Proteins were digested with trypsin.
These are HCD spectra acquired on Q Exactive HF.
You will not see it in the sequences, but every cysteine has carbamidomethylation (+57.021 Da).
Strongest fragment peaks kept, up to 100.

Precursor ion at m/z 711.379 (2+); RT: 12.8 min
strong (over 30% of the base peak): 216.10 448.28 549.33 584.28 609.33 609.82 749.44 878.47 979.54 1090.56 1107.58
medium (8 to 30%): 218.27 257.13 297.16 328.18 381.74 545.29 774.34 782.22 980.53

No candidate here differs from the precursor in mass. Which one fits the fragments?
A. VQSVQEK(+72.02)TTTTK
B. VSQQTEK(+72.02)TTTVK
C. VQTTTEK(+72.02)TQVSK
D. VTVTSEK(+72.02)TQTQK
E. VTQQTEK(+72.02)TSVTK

Option B. The b and y ions that match come to 1 for A, 6 for B, 0 for C, 0 for D and 0 for E.

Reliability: fairly high
Matched peaks:
216.10 int. SQ
257.13 int. QQ
297.16 b3-H2O
448.28 y4
545.29 y9-H2O++
549.33 y5
609.33 y10-H2O++
609.82 y10-NH3++
749.44 y6
878.47 y7
979.54 y8
1090.56 y9-NH3
1107.58 y9